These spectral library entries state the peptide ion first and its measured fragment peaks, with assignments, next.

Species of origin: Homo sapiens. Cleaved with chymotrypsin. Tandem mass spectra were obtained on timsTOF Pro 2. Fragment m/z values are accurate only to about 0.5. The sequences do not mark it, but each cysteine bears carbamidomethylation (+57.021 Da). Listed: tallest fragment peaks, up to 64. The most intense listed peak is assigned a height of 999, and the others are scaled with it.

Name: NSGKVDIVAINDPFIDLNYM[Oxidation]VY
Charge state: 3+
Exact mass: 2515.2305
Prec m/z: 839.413
mz,INTENSITY,Ion
414.2,329,
428.2,731,y3
481.8,313,
499.8,999,
505.8,396,
541.8,396,
555.3,534,
556.3,520,
575.9,269,
591.3,277,y4
613.8,418,b12^2+
614.3,371,
614.3,490,
638.9,376,
645.8,719,
673.9,299,
691.7,429,
697.0,351,
697.4,340,
705.3,418,y5
714.4,360,b7
724.4,321,
735.9,412,b14^2+
741.0,351,
741.4,271,
746.7,327,
753.1,365,
772.4,487,
785.9,401,
792.9,468,
802.4,338,
813.5,792,b8
818.4,529,y6
833.8,274,p-H2O^3+
835.5,423,
848.7,332,
854.9,429,
884.5,905,b9
885.5,421,b9 iso1
887.0,387,
887.6,354,
896.0,360,
910.7,401,
933.4,437,y7
933.5,376,
936.6,376,
955.0,432,
955.5,371,
964.0,282,
982.9,343,
987.5,271,
994.9,304,
997.6,362,b10
1019.9,277,
1021.2,683,
1026.5,288,
1118.5,681,
1119.0,866,b20^2+
1120.5,357,
1155.1,285,
1168.0,315,
1168.1,520,b21^2+
1168.6,338,
1169.1,280,
Probability: 99%

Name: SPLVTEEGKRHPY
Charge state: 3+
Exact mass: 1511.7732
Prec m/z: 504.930
mz,INTENSITY,Ion
279.2,61,y2
298.2,63,b3
323.1,27,
366.9,33,
409.3,27,
416.2,36,y3
418.2,28,
434.1,28,
444.9,27,
452.3,69,
455.6,34,
455.9,27,
470.3,56,
474.1,28,
475.9,400,y12^3+
476.3,319,
476.6,261,
484.6,49,
499.0,61,
499.3,82,
508.3,48,y8^2+
526.8,50,
526.8,28,
550.8,27,
558.8,419,y9^2+
559.3,381,
559.3,51,
559.8,187,
560.8,46,
564.3,27,
574.3,45,
574.8,62,
592.7,36,
601.3,28,
605.4,45,
607.4,33,
608.3,659,y10^2+
608.8,327,
609.3,45,
609.3,70,
609.8,56,
613.3,59,
617.9,58,
618.3,120,
618.8,43,
630.3,36,
632.4,50,
656.4,34,
664.9,999,y11^2+
665.4,565,
665.9,194,
665.9,40,
666.4,71,
669.9,32,
675.4,46,
713.4,151,y12^2+
713.9,103,
714.4,27,
757.4,78,y6
838.4,61,
879.4,27,
886.5,58,y7
1015.5,28,y8
1050.6,38,
Probability: 99%